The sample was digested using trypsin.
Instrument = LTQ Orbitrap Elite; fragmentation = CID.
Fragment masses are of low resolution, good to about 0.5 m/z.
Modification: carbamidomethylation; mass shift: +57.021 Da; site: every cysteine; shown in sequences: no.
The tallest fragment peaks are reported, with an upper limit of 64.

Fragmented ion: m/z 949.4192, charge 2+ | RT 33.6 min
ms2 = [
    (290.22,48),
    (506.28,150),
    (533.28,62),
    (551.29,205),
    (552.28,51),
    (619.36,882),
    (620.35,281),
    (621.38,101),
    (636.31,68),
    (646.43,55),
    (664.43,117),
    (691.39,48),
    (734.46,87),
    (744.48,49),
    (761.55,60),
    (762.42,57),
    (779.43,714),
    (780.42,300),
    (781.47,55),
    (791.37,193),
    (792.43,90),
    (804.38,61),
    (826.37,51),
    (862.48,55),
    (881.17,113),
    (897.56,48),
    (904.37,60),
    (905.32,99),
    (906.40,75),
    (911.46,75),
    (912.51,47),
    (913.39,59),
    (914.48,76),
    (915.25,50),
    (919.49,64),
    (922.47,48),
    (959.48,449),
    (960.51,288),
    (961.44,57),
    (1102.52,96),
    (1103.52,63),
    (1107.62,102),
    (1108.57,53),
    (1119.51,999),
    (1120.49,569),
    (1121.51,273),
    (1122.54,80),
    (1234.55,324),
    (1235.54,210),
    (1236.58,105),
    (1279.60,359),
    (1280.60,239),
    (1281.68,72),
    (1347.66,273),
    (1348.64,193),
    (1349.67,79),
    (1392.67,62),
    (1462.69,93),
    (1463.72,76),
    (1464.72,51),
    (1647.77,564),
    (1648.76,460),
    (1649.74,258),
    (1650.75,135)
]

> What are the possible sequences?
HIGQDIDCPAGDLGCGGR
Confidence in the match: 0.99

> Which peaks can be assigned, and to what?
290.22 (b3-H2O) | 506.28 (y5) | 533.28 (b5-H2O) | 551.29 (b5) | 552.28 (b5 M+1) | 619.36 (y6) | 620.35 (y6 M+1) | 636.31 (a6) | 646.43 (b6-H2O) | 664.43 (b6) | 734.46 (y7) | 761.55 (b7-H2O) | 779.43 (b7) | 780.42 (b7 M+1) | 791.37 (y8) | 792.43 (y8 M+1) | 862.48 (y9) | 881.17 (y17++) | 911.46 (a8) | 922.47 (b8-NH3) | 959.48 (y10) | 960.51 (y10 M+1) | 1102.52 (y11-NH3) | 1103.52 (y11-NH3 M+1) | 1107.62 (b10) | 1108.57 (b10 M+1) | 1119.51 (y11) | 1120.49 (y11 M+1) | 1234.55 (y12) | 1235.54 (y12 M+1) | 1279.60 (b12) | 1280.60 (b12 M+1) | 1347.66 (y13) | 1348.64 (y13 M+1) | 1392.67 (b13) | 1462.69 (y14) | 1463.72 (y14 M+1) | 1647.77 (y16) | 1648.76 (y16 M+1)